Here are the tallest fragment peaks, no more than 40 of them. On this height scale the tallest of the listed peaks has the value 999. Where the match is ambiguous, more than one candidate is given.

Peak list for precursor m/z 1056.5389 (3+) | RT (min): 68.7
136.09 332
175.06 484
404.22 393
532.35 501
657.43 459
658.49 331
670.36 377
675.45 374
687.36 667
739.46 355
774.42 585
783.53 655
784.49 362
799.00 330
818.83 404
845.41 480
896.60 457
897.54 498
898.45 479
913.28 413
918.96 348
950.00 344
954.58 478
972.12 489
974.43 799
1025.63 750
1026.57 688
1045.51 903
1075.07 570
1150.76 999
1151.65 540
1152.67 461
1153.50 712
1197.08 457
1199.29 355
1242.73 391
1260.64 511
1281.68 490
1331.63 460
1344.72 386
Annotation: 175.06: y1, 404.22: y3, 532.35: y4, 774.42: y6, 845.41: y7, 974.43: y8, 1045.51: y9, 1260.64: y11, 1331.63: y12, 670.36: b6, 783.53: b7, 896.60: b8, 1025.63: b9, 1281.68: b12, 918.96: b17²⁺, 954.58: b18²⁺, 784.49: b7 M+1
First choice: IRSIEALLEAGQAQDIQASQAEANQQQTR
Assignment confidence: firm, 99%
Chemical formula: C130H219N43O49
Theoretical neutral mass: 3166.5967 Da
Error: -0.6 ppm
Bonds covered: 14 of 28
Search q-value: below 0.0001
Precursor neutral mass: 3166.595 Da

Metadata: Sample organism: Mus musculus. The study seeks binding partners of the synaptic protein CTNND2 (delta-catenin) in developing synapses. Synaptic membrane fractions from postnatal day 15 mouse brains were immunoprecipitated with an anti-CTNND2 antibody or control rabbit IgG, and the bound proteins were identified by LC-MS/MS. Sample details: strain: Swiss; material: brain synaptic membrane fraction; time: postnatal day 15. Cleavage enzyme: trypsin. MS/MS on Orbitrap Fusion, fragmentation by HCD. Low-resolution MS/MS; allow 0.5 m/z on fragment masses.